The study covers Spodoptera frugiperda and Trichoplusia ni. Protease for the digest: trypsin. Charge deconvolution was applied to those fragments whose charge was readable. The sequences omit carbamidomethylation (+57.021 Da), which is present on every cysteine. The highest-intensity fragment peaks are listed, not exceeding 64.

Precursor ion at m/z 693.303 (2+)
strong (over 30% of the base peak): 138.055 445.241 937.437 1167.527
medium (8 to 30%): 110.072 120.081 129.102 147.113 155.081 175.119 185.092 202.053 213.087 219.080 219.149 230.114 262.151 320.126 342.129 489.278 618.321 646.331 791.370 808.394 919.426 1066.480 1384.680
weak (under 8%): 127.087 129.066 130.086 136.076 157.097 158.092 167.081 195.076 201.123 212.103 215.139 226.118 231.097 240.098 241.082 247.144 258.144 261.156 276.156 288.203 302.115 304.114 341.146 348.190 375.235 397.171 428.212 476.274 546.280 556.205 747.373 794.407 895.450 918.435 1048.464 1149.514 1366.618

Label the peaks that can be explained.
175.119 is y(1) +R, 262.151 is y(2) +S, 375.235 is y(3) +I, 489.278 is y(4) +N, 618.321 is y(5) +E, 808.394 is y(6) +W[Trp->Kynurenin], 937.437 is y(7) +E, 1066.480 is y(8) +E, 1167.527 is y(9) +T, 219.080 is b(2) +AM[Oxidation], 320.126 is b(3) +T, 158.092 is y(1)-NH3, 791.370 is y(6)-NH3, 919.426 is y(7)-H2O, 1048.464 is y(8)-H2O, 1149.514 is y(9)-H2O, 155.081 is b(2)-CH4SO, 302.115 is b(3)-H2O

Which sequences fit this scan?
AM[Oxidation]TEEW[Trp->Kynurenin]ENISR
Assignment confidence: probable, 90%

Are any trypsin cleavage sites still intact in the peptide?
None present.

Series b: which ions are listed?
b2 and b3.

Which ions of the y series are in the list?
y1, y2, y3, y4, y5, y6, y7, y8 and y9.

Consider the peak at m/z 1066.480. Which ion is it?
mz=1066.480; ion=y(8); description=the last 8 residues (EEWENISR), charge 1+